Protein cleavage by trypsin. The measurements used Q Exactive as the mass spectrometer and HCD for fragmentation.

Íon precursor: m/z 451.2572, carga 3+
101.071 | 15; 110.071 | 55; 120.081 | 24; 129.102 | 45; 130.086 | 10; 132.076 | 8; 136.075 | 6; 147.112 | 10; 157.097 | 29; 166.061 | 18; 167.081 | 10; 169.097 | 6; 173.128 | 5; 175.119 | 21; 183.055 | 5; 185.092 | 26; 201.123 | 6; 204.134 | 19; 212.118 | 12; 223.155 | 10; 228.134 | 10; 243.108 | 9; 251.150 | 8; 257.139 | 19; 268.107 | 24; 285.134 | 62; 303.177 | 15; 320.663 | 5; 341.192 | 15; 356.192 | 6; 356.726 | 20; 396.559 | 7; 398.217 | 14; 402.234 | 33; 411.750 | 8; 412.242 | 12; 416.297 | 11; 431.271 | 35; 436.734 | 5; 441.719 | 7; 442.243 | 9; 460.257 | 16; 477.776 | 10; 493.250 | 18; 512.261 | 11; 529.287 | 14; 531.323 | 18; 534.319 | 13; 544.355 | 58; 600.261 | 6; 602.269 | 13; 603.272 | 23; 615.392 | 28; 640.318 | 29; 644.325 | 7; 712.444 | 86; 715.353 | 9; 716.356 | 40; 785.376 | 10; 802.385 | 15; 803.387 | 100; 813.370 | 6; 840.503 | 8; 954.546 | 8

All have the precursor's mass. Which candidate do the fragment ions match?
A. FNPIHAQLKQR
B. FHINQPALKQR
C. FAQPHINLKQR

It's B: FHINQPALKQR. The counts of b and y ions that match are 4 for A, 16 for B and 4 for C.

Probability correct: 99%
Ion assignments:
y1 175.119
y2 303.177
y3 431.271
y4 544.355
y5 615.392
y6 712.444
y6(2+) 356.726
y7 840.503
y8 954.546
y8(2+) 477.776
y9(2+) 534.319
y10(3+) 402.234
b2 285.134
b3 398.217
b4 512.261
b5 640.318
b5(2+) 320.663
y7-NH3(2+) 412.242
a2 257.139
internal PA 169.097
internal HI-CO 223.155
internal IN 228.134
internal NQ 243.108
internal HI 251.150
internal INQ 356.192
internal HINQ 493.250
immonium Q 101.071
immonium H 110.071
immonium F 120.081